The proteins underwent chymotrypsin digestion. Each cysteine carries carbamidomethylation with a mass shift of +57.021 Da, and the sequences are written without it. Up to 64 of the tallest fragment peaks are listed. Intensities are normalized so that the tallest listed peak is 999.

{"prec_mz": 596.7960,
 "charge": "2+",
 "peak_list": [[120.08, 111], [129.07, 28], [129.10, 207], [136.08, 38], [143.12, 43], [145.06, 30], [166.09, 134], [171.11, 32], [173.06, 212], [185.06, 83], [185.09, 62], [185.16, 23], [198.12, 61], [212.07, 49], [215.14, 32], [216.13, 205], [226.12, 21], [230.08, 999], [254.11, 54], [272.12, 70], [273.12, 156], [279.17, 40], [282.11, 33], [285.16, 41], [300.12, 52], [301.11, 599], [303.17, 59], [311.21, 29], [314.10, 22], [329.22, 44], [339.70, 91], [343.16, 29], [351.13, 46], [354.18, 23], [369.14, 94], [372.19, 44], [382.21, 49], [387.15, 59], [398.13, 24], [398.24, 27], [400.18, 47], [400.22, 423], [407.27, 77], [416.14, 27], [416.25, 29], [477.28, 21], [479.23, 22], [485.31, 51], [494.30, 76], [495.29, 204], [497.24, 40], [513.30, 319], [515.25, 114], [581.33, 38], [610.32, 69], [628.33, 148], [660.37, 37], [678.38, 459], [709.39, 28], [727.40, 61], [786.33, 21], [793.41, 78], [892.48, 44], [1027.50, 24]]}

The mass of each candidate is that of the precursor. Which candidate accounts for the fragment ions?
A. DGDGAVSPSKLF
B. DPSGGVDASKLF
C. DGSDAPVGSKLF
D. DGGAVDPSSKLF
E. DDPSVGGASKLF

DGGAVDPSSKLF, option D. Matching the b and y ions to the spectrum gives 10 for A, 7 for B, 7 for C, 15 for D and 6 for E.

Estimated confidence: 0.99
Peak annotations:
y1: 166.09
y2: 279.17
y3: 407.27
y4: 494.30
y5: 581.33
y6: 678.38
y6++: 339.70
y7: 793.41
y8: 892.48
b2: 173.06
b3: 230.08
b4: 301.11
b5: 400.18
b9: 786.33
b11: 1027.50
y6-H2O: 660.37
b3-H2O: 212.07
a2: 145.06
a4: 273.12
a5: 372.19
internal GA: 129.07
internal AV-CO: 143.12
internal AV: 171.11
internal PS: 185.09
internal SK-H2O: 198.12
internal SK: 216.13
internal PSS-H2O: 254.11
internal PSS: 272.12
internal DPS-H2O: 282.11
internal GGAV: 285.16
internal DPS: 300.12
internal SSK: 303.17
internal SKL-H2O: 311.21
internal SKL: 329.22
internal GAVD: 343.16
internal DPSS: 387.15
internal PSSK: 400.22
internal SSKL: 416.25
internal PSSKL: 513.30
immonium F: 120.08